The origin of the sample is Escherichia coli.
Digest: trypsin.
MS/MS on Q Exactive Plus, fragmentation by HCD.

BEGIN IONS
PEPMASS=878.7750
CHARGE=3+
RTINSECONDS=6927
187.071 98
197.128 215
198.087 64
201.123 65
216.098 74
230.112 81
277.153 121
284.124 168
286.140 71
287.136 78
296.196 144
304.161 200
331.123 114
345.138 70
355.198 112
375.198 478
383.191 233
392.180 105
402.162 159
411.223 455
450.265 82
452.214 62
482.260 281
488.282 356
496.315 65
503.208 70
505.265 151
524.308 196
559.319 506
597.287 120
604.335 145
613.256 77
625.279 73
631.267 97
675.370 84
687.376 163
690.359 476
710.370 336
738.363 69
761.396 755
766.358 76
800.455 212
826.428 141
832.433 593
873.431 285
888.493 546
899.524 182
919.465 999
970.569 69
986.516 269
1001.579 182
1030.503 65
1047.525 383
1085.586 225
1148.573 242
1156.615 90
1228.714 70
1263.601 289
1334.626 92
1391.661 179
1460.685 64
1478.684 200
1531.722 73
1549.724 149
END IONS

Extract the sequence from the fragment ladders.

The precursor m/z of 878.7750 at charge 3+ translates to a neutral mass of 2633.303 Da.

We read the y series from the C-terminus, starting from water plus a proton (19.018):
y2 304.161: +285.143 = perhaps E + R, or V + W (order unknown)
y3 375.198: +71.037 = A
y4 488.282: +113.084 = L/I
y5 559.319: +71.037 = A
y6 690.359: +131.040 = M
y7 761.396: +71.037 = A
y8 832.433: +71.037 = A
y9 919.465: +87.032 = S
y10 1047.525: +128.060 = Q
y11 1148.573: +101.048 = T
y12 1263.601: +115.028 = D
y13 1334.626: +71.025 = A
y14 1391.661: +57.035 = G
y15 1478.684: +87.023 = S
y16 1549.724: +71.040 = A
Subtracting the last y ion from MH+: 1084.59 = an unread stretch

b fragments, read from the N-terminus, starting with one proton (1.007):
b? 187.071: +186.064 = perhaps W, or A + D, or E + G (order unknown)
b? 284.124: +97.053 = P
b? 383.191: +99.067 = V
b? 482.260: +99.069 = V
b? 597.287: +115.027 = D
b? 710.370: +113.083 = L/I
b? 873.431: +163.061 = Y
b? 986.516: +113.085 = L/I
b? 1085.586: +99.070 = V
b? 1156.615: +71.029 = A

Reading, N- to C-terminus: [gap 186.064]PVVDLYLVASGADTQSAAMALA[gap 285.143] (unresolved stretches are given as masses). L = Leu or Ile.

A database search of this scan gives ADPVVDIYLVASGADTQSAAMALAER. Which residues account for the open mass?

186.064 = AD (calculated 186.064)
285.143 = ER (calculated 285.144)
The peptide's calculated mass is 2633.301 Da.

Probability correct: 99%
Fragment ions: b2 (187.07); int. PV (197.13); int. QS-18 (198.09); int. QS (216.10); int. TQ (230.11); int. IY (277.15); b3 (284.12); y2-17 (287.14); int. PVV (296.20); y2 (304.16); int. SGAD (331.12); int. DTQ (345.14); a4 (355.20); y3 (375.20); b4 (383.19); int. DIY (392.18); int. DPVV (411.22); b5 (482.26); y4 (488.28); int. DIYL (505.27); int. PVVDI (524.31); y5 (559.32); b6 (597.29); y6 (690.36); b7 (710.37); y7 (761.40); y16-18^2 (766.36); y8 (832.43); b8 (873.43); y9 (919.47); b9 (986.52); y10-17 (1030.50); y10 (1047.53); b10 (1085.59); y11 (1148.57); b11 (1156.62); y12 (1263.60); y13 (1334.63); y14 (1391.66); y15-18 (1460.69); y15 (1478.68); y16-18 (1531.72); y16 (1549.72)